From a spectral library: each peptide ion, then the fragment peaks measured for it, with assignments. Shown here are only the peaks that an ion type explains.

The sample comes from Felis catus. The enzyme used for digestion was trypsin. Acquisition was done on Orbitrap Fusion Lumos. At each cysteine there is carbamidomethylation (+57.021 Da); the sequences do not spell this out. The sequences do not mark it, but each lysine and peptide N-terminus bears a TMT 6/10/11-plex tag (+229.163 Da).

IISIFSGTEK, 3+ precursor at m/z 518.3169
102.055 6 immonium E
120.081 100 immonium F
230.170 75 cleaved tag
323.193 27 y4-H2O²⁺
343.254 17 b1
376.276 61 y1
456.338 31 b2
487.310 9 y2-H2O
505.319 35 y2
525.359 15 b3-H2O
543.370 56 b3
606.367 17 y3
628.458 9 a4
638.445 30 b4-H2O
645.377 15 y4-H2O
656.455 69 b4
663.390 18 y4
732.407 20 y5-H2O
750.421 18 y5
803.524 15 b5
Estimated confidence: very strong

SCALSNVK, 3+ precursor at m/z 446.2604
230.170 43 cleaved tag
289.207 6 a1
317.202 30 b1
376.275 100 y1
449.237 7 a2
475.343 19 y2
477.231 41 b2
520.273 22 a3
548.268 65 b3
572.358 7 y3-NH3
589.385 12 y3
633.355 5 a4
659.391 12 y4-NH3
661.352 17 b4
676.416 15 y4
730.373 7 b5-H2O
748.382 8 b5
862.425 7 b6
Estimated confidence: very strong

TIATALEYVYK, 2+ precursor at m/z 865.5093
136.075 28 immonium Y
230.170 100 cleaved tag
331.219 19 b1
376.275 97 y1
444.301 34 b2
515.338 30 b3
539.339 28 y2
616.384 15 b4
638.407 18 y3
687.425 31 b5
801.467 32 y4
929.550 40 b7
930.513 14 y5
1092.616 33 b8
1215.683 20 y8
Estimated confidence: very strong